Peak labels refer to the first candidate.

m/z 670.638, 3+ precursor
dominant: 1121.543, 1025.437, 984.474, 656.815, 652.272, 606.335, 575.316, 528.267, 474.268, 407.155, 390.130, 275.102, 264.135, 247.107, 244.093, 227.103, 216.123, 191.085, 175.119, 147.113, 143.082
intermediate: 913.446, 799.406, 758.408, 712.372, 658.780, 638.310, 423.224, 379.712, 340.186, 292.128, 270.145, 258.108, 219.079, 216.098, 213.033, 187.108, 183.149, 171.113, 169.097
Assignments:
175.119 y1
474.268 y4
575.316 y5
712.372 y6
799.406 y7
913.446 y8
984.474 y9
528.267 y10^2
656.815 y13^2
292.128 b2
407.155 b3
275.102 b2-17
390.130 b3-17
264.135 a2
258.108 int GAE
Likeliest peptide: QYDQYGAEAANSHTPTTR
Probability correct: 99%
Not ruled out: none found
Chemical formula: C84H124N26O32; Monoisotopic mass: 2008.8875 Da; Share of listed intensity explained: 41%; Backbone bonds with an ion: 11 of 17; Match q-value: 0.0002

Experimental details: The study's record names Caenorhabditis elegans and Homo sapiens. Worm lysates were used for GFP-Trap or UV-crosslinked biotinylated-probe mRNA pull-down. Bound proteins were digested on-bead with the iST kit (trypsin) and measured label-free on a Q Exactive HF. The protease here was trypsin. The spectra come from Q Exactive HF, and fragmentation was by HCD.